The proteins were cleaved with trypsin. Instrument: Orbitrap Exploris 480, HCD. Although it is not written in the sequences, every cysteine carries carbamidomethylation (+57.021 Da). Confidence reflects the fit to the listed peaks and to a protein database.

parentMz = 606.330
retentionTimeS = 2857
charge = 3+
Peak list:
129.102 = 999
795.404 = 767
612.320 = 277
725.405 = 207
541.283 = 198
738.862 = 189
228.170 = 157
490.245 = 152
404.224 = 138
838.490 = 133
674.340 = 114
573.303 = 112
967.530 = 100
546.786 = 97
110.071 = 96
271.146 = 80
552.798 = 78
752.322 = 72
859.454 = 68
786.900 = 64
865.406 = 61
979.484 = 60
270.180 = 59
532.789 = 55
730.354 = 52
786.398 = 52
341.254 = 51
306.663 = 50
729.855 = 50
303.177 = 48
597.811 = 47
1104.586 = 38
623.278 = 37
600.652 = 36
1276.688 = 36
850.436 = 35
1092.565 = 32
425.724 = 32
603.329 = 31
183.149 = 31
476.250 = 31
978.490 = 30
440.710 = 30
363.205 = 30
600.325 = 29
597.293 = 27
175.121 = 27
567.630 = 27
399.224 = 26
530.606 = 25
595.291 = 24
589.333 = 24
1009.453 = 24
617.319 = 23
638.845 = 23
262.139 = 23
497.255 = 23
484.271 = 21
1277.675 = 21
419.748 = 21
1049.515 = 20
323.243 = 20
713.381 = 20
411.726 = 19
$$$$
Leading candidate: VKLENEHEIIAHTAGR 99%
Molecular formula: C78H129N25O25; Calculated mass: 1815.9591 Da; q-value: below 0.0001; Taxon: Rhizobium johnstonii; Precursor neutral mass: 1815.968 Da; Order not fixed by the main ion series: A14-G15
Peaks accounted for:
  175.121 y1
  303.177 y3
  404.224 y4
  541.283 y5
  271.146 y5++
  612.320 y6
  306.663 y6++
  725.405 y7
  363.205 y7++
  838.490 y8
  419.748 y8++
  967.530 y9
  484.271 y9++
  1104.586 y10
  552.798 y10++
  617.319 y11++
  674.340 y12++
  738.862 y13++
  795.404 y14++
  530.606 y14+++
  859.454 y15++
  573.303 y15+++
  228.170 b2
  341.254 b3
  713.381 b6
  850.436 b7
  425.724 b7++
  979.484 b8
  490.245 b8++
  1092.565 b9
  546.786 b9++
  603.329 b10++
  1276.688 b11
  638.845 b11++
  262.139 y5-H2O++
  595.291 y6-NH3
  729.855 y13-H2O++
  730.354 y13-NH3++
  786.398 y14-H2O++
  323.243 b3-H2O
  600.325 parent-H2O+++
  600.652 parent-NH3+++
  110.071 Imm-H
  786.900 y14-H2O++ isotope